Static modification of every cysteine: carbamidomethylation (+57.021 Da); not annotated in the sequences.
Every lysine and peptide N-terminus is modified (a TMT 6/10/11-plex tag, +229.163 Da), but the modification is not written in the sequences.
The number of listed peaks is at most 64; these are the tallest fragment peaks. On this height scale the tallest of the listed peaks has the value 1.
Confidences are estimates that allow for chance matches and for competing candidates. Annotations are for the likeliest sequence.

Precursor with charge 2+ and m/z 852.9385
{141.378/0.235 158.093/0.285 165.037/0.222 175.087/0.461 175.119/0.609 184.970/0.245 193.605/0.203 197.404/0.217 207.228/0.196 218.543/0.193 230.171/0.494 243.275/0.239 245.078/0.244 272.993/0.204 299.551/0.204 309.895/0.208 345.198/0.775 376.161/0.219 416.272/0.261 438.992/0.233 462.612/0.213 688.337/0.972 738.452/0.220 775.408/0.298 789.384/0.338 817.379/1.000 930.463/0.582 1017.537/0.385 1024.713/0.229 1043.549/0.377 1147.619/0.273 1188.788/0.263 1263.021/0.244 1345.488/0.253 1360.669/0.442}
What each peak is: 175.119 is y1, 775.408 is y6, 1017.537 is y8, 1360.669 is y11, 345.198 is b1, 688.337 is b4, 817.379 is b5, 930.463 is b6, 1043.549 is b7, 158.093 is y1-17, 416.272 is a2, 789.384 is a5, 245.078 is internal ED, 230.171 is whole tag
Sequences that fit:
1. DVEDEILW[Oxidation]VGER, 0.70

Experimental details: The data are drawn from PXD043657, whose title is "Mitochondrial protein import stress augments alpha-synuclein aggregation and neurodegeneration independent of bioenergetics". The biological source of the sample is Mus musculus. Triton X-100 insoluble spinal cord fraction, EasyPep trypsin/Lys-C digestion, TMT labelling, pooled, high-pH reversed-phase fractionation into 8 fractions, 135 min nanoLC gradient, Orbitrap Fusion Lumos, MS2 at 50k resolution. Conditions of this sample: material: spinal cord, Triton X-100 insoluble fraction; extract: 0.5% Triton X-100 insoluble fraction. Proteolytic enzyme: trypsin. Tandem mass spectra were obtained on Orbitrap Fusion Lumos.